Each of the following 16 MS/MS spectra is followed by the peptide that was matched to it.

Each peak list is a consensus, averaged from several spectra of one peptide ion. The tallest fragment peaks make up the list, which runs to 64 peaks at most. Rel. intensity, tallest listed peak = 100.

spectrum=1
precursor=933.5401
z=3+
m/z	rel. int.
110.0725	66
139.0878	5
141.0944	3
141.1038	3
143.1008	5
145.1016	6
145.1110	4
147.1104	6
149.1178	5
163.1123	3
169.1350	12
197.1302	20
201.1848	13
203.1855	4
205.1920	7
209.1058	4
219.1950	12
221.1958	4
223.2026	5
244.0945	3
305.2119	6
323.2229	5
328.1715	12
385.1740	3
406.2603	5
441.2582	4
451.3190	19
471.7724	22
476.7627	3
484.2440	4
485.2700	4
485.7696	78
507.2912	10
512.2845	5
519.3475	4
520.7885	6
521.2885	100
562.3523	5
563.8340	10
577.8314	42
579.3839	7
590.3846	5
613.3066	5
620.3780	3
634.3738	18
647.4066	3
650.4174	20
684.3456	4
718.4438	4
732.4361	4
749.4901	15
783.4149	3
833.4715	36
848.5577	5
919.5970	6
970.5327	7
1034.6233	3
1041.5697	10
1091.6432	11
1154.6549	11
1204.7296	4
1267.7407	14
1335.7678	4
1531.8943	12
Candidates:
#1 (itraq8)-TLAGADHAIIPVMLGDAVVAQK(itraq8) 99%
PTMs: an iTRAQ 8-plex tag on the N-terminus and an iTRAQ 8-plex tag on K22 | Share of listed intensity explained: 79% | Organism: Escherichia coli
Matched peaks:
110.0725	immonium H
169.1350	internal-PV-28
197.1302	internal-PV
209.1058	internal-HA
244.0945	internal-GAD
305.2119	whole tag
328.1715	internal-PVM
406.2603	b1
441.2582	internal-IPVM
451.3190	y1
476.7627	b7-18^2+
485.7696	b7^2+
512.2845	b8-18^2+
519.3475	b2
521.2885	b8^2+
562.3523	y2-17
577.8314	b9^2+
579.3839	y2
590.3846	b3
613.3066	internal-PVMLGD
634.3738	b10^2+
647.4066	b4
650.4174	y3
718.4438	b5
732.4361	b12^2+
749.4901	y4
833.4715	b6
848.5577	y5
919.5970	y6
970.5327	b7
1034.6233	y7
1041.5697	b8
1091.6432	y8
1154.6549	b9
1204.7296	y9
1267.7407	b10
1335.7678	y10
1531.8943	y12

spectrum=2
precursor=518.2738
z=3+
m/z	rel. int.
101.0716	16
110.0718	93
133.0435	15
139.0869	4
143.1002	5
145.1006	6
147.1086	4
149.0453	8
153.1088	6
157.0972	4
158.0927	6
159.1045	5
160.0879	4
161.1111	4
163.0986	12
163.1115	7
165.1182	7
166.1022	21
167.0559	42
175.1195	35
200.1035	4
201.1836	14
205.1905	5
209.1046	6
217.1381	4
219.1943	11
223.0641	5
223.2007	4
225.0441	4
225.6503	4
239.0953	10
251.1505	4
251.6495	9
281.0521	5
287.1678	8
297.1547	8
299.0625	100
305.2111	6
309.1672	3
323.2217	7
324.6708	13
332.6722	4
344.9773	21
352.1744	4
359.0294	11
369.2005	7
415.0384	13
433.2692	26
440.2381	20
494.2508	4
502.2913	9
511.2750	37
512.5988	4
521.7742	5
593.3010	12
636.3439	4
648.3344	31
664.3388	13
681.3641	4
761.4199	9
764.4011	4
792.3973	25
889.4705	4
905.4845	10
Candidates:
#1 (itraq8)-QC(cam)AQLHAAGHR 99%
PTMs: an iTRAQ 8-plex tag on the N-terminus and carbamidomethylation on C2 | Share of listed intensity explained: 51% | Organism: Escherichia coli
Matched peaks:
101.0716	immonium Q
110.0718	immonium H
133.0435	immonium C(cam)
158.0927	y1-17
175.1195	y1
200.1035	internal-AQ
209.1046	internal-HA
251.1505	internal-LH
305.2111	whole tag
324.6708	y6^2+
352.1744	y3-17
369.2005	y3
433.2692	b1
440.2381	y4
494.2508	y5-17
511.2750	y5
512.5988	precursor-17^3+
521.7742	b6^2+
593.3010	b2
636.3439	a3
648.3344	y6
664.3388	b3
761.4199	y7
764.4011	a4
792.3973	b4
889.4705	y8
905.4845	b5

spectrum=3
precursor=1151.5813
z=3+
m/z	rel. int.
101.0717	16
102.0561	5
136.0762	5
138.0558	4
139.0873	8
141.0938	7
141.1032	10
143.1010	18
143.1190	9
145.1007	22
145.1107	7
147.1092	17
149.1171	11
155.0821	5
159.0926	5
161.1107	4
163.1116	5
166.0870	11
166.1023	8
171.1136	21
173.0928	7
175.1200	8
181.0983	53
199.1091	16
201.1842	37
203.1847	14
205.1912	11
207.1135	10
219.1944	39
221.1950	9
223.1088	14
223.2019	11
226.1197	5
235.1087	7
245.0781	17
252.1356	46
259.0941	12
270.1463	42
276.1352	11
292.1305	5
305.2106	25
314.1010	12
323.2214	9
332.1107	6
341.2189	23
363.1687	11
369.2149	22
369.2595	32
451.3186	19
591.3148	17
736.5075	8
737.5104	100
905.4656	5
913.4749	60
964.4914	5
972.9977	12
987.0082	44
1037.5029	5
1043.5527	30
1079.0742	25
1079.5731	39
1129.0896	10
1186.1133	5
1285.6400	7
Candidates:
#1 (itraq8)-K(itraq8)PVNSWTC(cam)EDFLAVDESFQPTAVGF 90%
PTMs: an iTRAQ 8-plex tag on the N-terminus, an iTRAQ 8-plex tag on K1 and carbamidomethylation on C8 | Share of listed intensity explained: 52% | Organism: Escherichia coli
Matched peaks:
101.0717	immonium Q
102.0561	immonium E
159.0926	immonium W
166.0870	y1
223.1088	y2
252.1356	internal-PTA-18
270.1463	internal-PTA
305.2106	whole tag
314.1010	internal-DES-18
332.1107	internal-DES
363.1687	internal-SFQ
369.2149	internal-PTAV
369.2595	b1^2+
591.3148	y6
737.5104	b1
913.4749	b10^2+
987.0082	b11^2+
1043.5527	b12^2+
1079.0742	b13^2+
1079.5731	b13^2+ 13C
1186.1133	b15^2+
1285.6400	b17-17^2+

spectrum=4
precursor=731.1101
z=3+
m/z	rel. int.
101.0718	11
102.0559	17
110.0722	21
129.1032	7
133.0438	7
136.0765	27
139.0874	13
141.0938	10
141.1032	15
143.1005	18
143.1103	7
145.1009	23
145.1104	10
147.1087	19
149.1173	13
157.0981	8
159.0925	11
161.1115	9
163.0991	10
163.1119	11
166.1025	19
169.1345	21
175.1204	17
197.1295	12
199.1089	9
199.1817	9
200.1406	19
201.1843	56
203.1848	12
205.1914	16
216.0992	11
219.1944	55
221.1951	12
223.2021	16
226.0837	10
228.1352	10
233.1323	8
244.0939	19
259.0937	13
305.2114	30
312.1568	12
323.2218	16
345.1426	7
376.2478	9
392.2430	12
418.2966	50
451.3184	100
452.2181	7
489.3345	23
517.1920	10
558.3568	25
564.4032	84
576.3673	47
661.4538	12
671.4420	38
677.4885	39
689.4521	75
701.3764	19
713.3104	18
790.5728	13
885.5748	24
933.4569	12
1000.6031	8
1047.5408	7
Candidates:
#1 (itraq8)-LASIPVN(deam)GTNELIIK(itraq8) 98%
PTMs: an iTRAQ 8-plex tag on the N-terminus, deamidation on N7 and an iTRAQ 8-plex tag on K15 | Share of listed intensity explained: 52%
Matched peaks:
102.0559	immonium E
169.1345	internal-PV-28
197.1295	internal-PV
216.0992	internal-TN
226.0837	internal-NE-18
244.0939	internal-NE
305.2114	whole tag
312.1568	internal-PVN(deam)
345.1426	internal-TNE
418.2966	b1
451.3184	y1
489.3345	b2
558.3568	b3-18
564.4032	y2
576.3673	b3
661.4538	a4
671.4420	b4-18
677.4885	y3
689.4521	b4
790.5728	y4
885.5748	b6
1000.6031	b7

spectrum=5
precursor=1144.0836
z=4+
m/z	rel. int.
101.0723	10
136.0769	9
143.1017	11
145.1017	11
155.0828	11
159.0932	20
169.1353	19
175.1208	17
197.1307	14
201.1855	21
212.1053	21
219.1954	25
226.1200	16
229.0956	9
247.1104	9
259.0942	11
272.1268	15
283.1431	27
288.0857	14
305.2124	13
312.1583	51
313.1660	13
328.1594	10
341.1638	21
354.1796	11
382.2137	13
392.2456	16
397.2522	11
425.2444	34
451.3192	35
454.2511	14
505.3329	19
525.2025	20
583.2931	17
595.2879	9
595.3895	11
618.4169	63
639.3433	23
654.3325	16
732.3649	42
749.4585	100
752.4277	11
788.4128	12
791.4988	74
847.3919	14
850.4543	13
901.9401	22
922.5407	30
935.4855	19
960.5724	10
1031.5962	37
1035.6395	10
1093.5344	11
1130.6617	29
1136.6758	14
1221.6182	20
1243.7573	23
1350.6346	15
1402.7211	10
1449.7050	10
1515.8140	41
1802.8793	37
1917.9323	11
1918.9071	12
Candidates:
#1 (itraq8)-SLLMPGGAVINGDFNNVLP(ox)VDLVDPQQVQEFVDHAWYR 90%
PTMs: an iTRAQ 8-plex tag on the N-terminus and oxidation on P19 | Share of listed intensity explained: 57% | Organism: Escherichia coli
Matched peaks:
101.0723	immonium Q
136.0769	immonium Y
155.0828	internal-PG
159.0932	immonium W
175.1208	y1
212.1053	internal-PGG
226.1200	internal-PQ
229.0956	internal-NN
283.1431	internal-PGGA
305.2124	whole tag
312.1583	internal-VDP
313.1660	internal-VDP 13C
328.1594	internal-NNV
354.1796	internal-PQQ
382.2137	internal-PGGAV
392.2456	b1
425.2444	internal-LVDP
505.3329	b2
618.4169	b3
732.3649	y5
749.4585	b4
847.3919	y6
901.9401	y14^2+
960.5724	b7
1031.5962	b8
1093.5344	y8
1130.6617	b9
1243.7573	b10
1350.6346	y10
1449.7050	y11
1802.8793	y14
1917.9323	y15
1918.9071	y15 13C

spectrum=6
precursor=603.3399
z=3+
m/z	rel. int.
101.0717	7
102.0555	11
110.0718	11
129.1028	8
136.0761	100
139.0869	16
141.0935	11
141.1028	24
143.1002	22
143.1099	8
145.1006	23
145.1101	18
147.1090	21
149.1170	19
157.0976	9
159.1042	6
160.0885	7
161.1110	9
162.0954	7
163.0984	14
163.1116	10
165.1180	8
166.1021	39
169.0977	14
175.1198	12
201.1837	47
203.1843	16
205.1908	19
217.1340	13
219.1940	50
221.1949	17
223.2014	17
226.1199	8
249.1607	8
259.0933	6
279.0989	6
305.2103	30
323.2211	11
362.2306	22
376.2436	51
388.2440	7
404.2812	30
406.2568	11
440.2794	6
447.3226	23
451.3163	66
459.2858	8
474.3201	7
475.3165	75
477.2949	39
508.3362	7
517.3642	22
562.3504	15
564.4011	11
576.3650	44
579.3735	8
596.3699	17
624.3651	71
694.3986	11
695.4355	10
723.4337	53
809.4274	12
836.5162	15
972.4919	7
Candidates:
#1 (itraq8)-TAFVLYDDQK(itraq8) 99%
PTMs: an iTRAQ 8-plex tag on the N-terminus and an iTRAQ 8-plex tag on K10 | Share of listed intensity explained: 36% | Organism: Escherichia coli
Matched peaks:
101.0717	immonium Q
136.0761	immonium Y
305.2103	whole tag
406.2568	b1
451.3163	y1
459.2858	b2-18
477.2949	b2
562.3504	y2-17
579.3735	y2
596.3699	a3
624.3651	b3
694.3986	y3
695.4355	a4
723.4337	b4
809.4274	y4
836.5162	b5
972.4919	y5

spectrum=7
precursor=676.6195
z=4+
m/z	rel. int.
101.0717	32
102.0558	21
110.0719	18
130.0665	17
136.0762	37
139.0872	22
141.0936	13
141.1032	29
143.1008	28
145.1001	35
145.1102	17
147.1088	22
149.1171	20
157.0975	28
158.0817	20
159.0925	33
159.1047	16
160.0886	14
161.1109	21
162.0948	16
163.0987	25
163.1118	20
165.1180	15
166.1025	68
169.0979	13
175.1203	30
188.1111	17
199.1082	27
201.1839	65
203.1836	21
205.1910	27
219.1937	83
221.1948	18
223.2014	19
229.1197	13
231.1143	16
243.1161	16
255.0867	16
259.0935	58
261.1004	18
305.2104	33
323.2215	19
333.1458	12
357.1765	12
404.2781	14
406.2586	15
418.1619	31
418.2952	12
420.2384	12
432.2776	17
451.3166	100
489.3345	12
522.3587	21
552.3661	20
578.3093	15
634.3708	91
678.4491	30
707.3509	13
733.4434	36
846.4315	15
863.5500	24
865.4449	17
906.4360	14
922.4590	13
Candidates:
#1 (itraq8)-TIDVLQFK(itraq8)DEAQEQQFR 90%
PTMs: an iTRAQ 8-plex tag on the N-terminus and an iTRAQ 8-plex tag on K8 | Share of listed intensity explained: 19% | Organism: Escherichia coli
Matched peaks:
101.0717	immonium Q
102.0558	immonium E
175.1203	y1
305.2104	whole tag
406.2586	b1
578.3093	y4
634.3708	b3
707.3509	y5
733.4434	b4
865.4449	y11^2+
906.4360	y7

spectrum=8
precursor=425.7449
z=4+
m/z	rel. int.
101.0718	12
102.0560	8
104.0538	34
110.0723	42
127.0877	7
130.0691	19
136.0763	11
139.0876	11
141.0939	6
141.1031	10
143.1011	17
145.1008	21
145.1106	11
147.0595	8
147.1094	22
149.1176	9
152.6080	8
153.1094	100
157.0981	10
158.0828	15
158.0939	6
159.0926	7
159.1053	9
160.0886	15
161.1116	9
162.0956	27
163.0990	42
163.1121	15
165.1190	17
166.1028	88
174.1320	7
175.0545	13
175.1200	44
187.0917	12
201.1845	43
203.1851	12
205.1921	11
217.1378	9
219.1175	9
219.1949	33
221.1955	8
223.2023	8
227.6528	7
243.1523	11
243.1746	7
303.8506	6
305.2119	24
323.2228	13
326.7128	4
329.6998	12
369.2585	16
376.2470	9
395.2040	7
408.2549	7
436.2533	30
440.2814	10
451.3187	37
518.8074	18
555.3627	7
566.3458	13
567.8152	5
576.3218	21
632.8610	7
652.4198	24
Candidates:
#1 (itraq8)-MIDNNRPPAVLR 99%
PTMs: an iTRAQ 8-plex tag on the N-terminus | Share of listed intensity explained: 22% | Organism: Escherichia coli
Matched peaks:
104.0538	immonium M
158.0939	y1-17
175.1200	y1
305.2119	whole tag
326.7128	y6^2+
369.2585	y3-18
408.2549	a1
436.2533	b1
518.8074	y9^2+
555.3627	y5
567.8152	y10-17^2+
576.3218	y10^2+
632.8610	y11^2+
652.4198	y6

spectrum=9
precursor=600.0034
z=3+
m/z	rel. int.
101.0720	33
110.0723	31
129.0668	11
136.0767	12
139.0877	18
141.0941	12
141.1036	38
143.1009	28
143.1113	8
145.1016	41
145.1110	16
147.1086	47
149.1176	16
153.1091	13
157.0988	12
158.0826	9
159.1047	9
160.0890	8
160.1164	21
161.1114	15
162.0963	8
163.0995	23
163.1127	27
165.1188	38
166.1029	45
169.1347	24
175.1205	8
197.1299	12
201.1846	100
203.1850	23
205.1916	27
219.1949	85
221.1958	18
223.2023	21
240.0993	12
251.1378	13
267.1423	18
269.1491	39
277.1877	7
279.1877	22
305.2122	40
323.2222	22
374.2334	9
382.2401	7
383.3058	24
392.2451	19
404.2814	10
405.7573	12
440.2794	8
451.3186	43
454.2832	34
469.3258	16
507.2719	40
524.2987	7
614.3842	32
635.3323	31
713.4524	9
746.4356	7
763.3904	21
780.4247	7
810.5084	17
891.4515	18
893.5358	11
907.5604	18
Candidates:
#1 (itraq8)-SDQQQPPVYK(itraq8) 99%
PTMs: an iTRAQ 8-plex tag on the N-terminus and an iTRAQ 8-plex tag on K10 | Share of listed intensity explained: 26% | Organism: Escherichia coli
Matched peaks:
101.0720	immonium Q
136.0767	immonium Y
305.2122	whole tag
392.2451	b1
405.7573	y4^2+
451.3186	y1
454.2832	y5^2+
507.2719	b2
614.3842	y2
635.3323	b3
713.4524	y3
763.3904	b4
810.5084	y4
891.4515	b5
907.5604	y5

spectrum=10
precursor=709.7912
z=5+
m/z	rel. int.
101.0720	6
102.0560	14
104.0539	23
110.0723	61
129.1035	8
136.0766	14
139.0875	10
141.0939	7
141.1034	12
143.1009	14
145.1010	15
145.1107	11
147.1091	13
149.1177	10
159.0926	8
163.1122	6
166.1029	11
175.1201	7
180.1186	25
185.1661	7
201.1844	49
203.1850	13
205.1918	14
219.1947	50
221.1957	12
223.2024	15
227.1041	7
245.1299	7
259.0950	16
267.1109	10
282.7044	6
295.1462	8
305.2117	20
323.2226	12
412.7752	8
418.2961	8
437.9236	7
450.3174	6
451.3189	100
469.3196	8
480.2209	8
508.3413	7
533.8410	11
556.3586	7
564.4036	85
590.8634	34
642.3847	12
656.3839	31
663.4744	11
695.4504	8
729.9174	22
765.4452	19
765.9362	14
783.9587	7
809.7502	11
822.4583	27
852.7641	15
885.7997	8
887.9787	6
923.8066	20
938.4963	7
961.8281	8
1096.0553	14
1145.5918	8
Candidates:
#1 (itraq8)-SK(itraq8)LENMFANMTEGEVHEVNIVLK(itraq8) 99%
PTMs: an iTRAQ 8-plex tag on the N-terminus, an iTRAQ 8-plex tag on K2 and an iTRAQ 8-plex tag on K23 | Share of listed intensity explained: 53% | Organism: Escherichia coli
Matched peaks:
102.0560	immonium E
104.0539	immonium M
110.0723	immonium H
267.1109	internal-HE
282.7044	y2^2+
305.2117	whole tag
412.7752	b2^2+
451.3189	y1
469.3196	b3^2+
480.2209	internal-HEVN
533.8410	b4^2+
564.4036	y2
590.8634	b5^2+
656.3839	b6^2+
663.4744	y3
729.9174	b7^2+
809.7502	b16^3+
822.4583	b9^2+
852.7641	b17^3+
887.9787	b10^2+
923.8066	b19^3+
938.4963	b11^2+
1096.0553	b14^2+
1145.5918	b15^2+

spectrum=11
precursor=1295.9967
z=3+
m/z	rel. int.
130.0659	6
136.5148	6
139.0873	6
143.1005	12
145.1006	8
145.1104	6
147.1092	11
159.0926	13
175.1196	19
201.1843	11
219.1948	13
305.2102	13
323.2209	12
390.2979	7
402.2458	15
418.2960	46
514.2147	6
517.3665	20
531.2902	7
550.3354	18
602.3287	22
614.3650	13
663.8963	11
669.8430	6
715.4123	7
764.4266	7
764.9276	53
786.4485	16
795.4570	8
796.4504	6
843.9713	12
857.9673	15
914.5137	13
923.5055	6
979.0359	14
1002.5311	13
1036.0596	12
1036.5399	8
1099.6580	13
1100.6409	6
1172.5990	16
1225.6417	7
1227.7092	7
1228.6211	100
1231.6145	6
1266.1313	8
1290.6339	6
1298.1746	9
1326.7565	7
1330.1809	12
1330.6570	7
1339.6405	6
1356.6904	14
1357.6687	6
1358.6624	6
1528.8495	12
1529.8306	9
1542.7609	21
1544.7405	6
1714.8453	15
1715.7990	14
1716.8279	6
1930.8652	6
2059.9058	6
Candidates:
#1 (itraq8)-LVYDQVSDWLENTGDWK(itraq8)PESEAIAEQVR 90%
PTMs: an iTRAQ 8-plex tag on the N-terminus and an iTRAQ 8-plex tag on K17 | Share of listed intensity explained: 38%
Matched peaks:
159.0926	immonium W
175.1196	y1
305.2102	whole tag
402.2458	y3
418.2960	b1
514.2147	internal-PESEA
517.3665	b2
531.2902	y4
602.3287	y5
715.4123	y6
786.4485	y7
795.4570	b4
796.4504	b4 13C
1002.5311	y9
1228.6211	y11

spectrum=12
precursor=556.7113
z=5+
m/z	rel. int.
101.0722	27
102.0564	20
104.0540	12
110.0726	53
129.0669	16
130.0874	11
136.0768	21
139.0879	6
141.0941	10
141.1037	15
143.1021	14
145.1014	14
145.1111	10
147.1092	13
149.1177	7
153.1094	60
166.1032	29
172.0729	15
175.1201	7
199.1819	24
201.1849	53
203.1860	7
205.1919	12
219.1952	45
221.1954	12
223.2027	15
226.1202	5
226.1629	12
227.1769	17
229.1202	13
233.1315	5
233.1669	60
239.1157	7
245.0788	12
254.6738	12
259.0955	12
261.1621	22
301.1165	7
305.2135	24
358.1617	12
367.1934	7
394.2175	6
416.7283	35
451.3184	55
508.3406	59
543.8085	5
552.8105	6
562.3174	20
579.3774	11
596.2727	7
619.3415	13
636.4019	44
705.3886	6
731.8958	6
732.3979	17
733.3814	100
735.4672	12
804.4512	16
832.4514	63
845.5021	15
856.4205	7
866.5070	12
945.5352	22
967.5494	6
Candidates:
#1 (itraq8)-QEGNVILFIDELHTMVGAGK(itraq8) 99%
PTMs: an iTRAQ 8-plex tag on the N-terminus and an iTRAQ 8-plex tag on K20 | Share of listed intensity explained: 48% | Organism: Escherichia coli
Matched peaks:
101.0722	immonium Q
102.0564	immonium E
104.0540	immonium M
110.0726	immonium H
226.1629	y1^2+
254.6738	y2^2+
301.1165	internal-EGN
305.2135	whole tag
358.1617	internal-IDE
451.3184	y1
508.3406	y2
543.8085	y8-18^2+
552.8105	y8^2+
562.3174	b2
579.3774	y3
619.3415	b3
636.4019	y4
705.3886	a4
733.3814	b4
735.4672	y5
804.4512	a5
832.4514	b5
866.5070	y6
945.5352	b6
967.5494	y7

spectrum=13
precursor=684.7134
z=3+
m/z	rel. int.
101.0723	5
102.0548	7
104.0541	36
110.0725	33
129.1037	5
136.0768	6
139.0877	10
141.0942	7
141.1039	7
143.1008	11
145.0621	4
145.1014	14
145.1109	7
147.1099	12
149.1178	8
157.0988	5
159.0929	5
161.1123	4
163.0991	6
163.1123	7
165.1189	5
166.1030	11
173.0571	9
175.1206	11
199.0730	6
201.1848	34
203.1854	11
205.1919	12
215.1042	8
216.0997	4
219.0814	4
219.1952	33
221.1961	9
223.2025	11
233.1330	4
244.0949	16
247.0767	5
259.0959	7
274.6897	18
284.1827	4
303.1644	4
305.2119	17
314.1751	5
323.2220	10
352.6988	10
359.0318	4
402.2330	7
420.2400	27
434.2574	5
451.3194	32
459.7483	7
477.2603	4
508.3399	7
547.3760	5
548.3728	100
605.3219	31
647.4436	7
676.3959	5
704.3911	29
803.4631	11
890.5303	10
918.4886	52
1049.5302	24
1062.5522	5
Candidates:
#1 (itraq8)-N(deam)GQVVDMLN(deam)GAVPK(itraq8) 99%
PTMs: an iTRAQ 8-plex tag on the N-terminus, deamidation on N1, deamidation on N9 and an iTRAQ 8-plex tag on K14 | Share of listed intensity explained: 55% | Organism: Escherichia coli
Matched peaks:
101.0723	immonium Q
104.0541	immonium M
145.0621	internal-N(deam)G-28
173.0571	internal-N(deam)G
215.1042	internal-VD
219.0814	internal-DM-28
244.0949	internal-N(deam)GA
247.0767	internal-DM
274.6897	y2^2+
305.2119	whole tag
314.1751	internal-VVD
420.2400	b1
451.3194	y1
477.2603	b2
548.3728	y2
605.3219	b3
647.4436	y3
676.3959	a4
704.3911	b4
803.4631	b5
890.5303	y6
918.4886	b6
1049.5302	b7

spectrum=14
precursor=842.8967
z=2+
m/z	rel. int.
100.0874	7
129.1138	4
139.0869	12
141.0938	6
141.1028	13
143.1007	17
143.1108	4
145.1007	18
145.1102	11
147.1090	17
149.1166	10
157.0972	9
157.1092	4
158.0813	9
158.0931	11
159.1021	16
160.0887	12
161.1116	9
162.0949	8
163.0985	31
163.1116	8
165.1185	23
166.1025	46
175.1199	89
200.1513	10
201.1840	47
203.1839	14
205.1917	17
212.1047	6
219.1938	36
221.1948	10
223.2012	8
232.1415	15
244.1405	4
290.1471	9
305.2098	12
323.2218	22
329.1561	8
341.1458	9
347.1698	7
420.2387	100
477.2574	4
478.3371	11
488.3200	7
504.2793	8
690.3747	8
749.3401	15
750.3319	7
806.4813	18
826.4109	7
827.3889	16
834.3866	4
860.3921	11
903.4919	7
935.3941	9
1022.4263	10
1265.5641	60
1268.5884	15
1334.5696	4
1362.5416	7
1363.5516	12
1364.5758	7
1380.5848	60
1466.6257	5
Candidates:
#1 (itraq8)-N(deam)GSVSGEGMTNNGR 99%
PTMs: an iTRAQ 8-plex tag on the N-terminus and deamidation on N1 | Share of listed intensity explained: 35%
Matched peaks:
129.1138	immonium R
157.1092	y1-18
158.0931	y1-17
175.1199	y1
232.1415	y2
305.2098	whole tag
329.1561	y3-17
420.2387	b1
477.2574	b2
749.3401	y7
750.3319	y7 13C
834.3866	precursor-17^2+
860.3921	y8-18
935.3941	y9
1022.4263	y10
1265.5641	y13

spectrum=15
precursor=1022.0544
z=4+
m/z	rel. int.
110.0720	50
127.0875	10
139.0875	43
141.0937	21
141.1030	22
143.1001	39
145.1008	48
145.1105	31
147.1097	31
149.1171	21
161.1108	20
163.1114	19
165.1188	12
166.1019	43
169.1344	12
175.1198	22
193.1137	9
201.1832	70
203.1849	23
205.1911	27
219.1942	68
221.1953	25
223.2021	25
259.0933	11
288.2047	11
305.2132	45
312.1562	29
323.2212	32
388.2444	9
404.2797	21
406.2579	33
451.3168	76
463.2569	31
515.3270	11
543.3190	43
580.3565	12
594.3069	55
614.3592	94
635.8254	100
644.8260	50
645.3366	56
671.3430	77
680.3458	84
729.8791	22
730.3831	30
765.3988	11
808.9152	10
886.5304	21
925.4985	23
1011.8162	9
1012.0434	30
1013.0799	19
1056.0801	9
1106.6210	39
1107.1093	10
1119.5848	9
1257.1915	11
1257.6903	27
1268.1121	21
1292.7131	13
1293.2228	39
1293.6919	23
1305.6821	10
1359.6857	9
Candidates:
#1 (itraq8)-THAPVDFDTAVASTITSHDAGYIN(deam)K(itraq8)ALEK(itraq8)V 90%
PTMs: an iTRAQ 8-plex tag on the N-terminus, deamidation on N24, an iTRAQ 8-plex tag on K25 and an iTRAQ 8-plex tag on K29 | Share of listed intensity explained: 44%
Matched peaks:
110.0720	immonium H
305.2132	whole tag
312.1562	internal-PVD
388.2444	y4-17^2+
406.2579	b1
463.2569	b6^2+
515.3270	a2
543.3190	b2
594.3069	b8^2+
614.3592	b3
635.8254	b9-18^2+
644.8260	b9^2+
645.3366	b9^2+ 13C
671.3430	b10-18^2+
680.3458	b10^2+
729.8791	b11^2+
730.3831	b11^2+ 13C
765.3988	b12^2+
808.9152	b13^2+
925.4985	b6
1359.6857	b10

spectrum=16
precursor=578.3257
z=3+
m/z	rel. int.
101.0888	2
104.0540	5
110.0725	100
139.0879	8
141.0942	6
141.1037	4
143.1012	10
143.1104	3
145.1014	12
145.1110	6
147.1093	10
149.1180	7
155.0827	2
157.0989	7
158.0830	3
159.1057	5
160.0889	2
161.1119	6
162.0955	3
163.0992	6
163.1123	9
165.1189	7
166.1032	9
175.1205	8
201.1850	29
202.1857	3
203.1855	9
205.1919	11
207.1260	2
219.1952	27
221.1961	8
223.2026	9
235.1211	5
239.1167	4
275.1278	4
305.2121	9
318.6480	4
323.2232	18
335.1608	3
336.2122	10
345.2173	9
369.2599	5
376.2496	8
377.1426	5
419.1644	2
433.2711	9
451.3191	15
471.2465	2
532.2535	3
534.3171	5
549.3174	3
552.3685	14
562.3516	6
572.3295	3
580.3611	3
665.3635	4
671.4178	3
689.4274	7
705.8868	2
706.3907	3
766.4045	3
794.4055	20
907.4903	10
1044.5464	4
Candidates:
#1 (itraq8)-QTMEIHHTK(itraq8) 99%
PTMs: an iTRAQ 8-plex tag on the N-terminus and an iTRAQ 8-plex tag on K9 | Share of listed intensity explained: 42% | Organism: Escherichia coli
Matched peaks:
104.0540	immonium M
110.0725	immonium H
305.2121	whole tag
336.2122	y3-18^2+
345.2173	y3^2+
433.2711	b1
451.3191	y1
534.3171	b2
552.3685	y2
572.3295	precursor-18^3+
665.3635	b3
671.4178	y3-18
689.4274	y3
766.4045	a4
794.4055	b4
907.4903	b5
1044.5464	b6

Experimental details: The sample was taken from Escherichia coli. The method of fragmentation was HCD.